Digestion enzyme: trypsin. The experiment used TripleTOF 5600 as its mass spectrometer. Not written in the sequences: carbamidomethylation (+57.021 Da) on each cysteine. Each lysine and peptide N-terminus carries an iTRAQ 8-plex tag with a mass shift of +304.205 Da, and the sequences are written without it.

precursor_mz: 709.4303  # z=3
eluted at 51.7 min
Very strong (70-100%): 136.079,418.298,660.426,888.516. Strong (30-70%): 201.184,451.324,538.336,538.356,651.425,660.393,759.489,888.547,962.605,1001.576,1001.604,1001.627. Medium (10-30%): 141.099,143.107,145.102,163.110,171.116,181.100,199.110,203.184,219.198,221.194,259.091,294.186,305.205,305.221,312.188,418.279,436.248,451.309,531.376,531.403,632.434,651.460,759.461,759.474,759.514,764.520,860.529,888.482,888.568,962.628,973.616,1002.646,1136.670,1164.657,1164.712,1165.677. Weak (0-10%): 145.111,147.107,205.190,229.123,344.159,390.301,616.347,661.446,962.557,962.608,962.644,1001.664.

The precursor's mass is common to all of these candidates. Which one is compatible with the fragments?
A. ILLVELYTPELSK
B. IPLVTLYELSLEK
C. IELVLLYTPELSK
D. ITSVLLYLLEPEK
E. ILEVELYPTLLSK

Answer: E

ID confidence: 0.99
Fragment matches: 451.324 = y1, 538.356 = y2, 651.425 = y3, 764.520 = y4, 962.628 = y6, 418.298 = b1, 531.376 = b2, 660.426 = b3, 759.489 = b4, 888.547 = b5, 1001.627 = b6, 390.301 = a1, 632.434 = a3, 136.079 = imm(Y)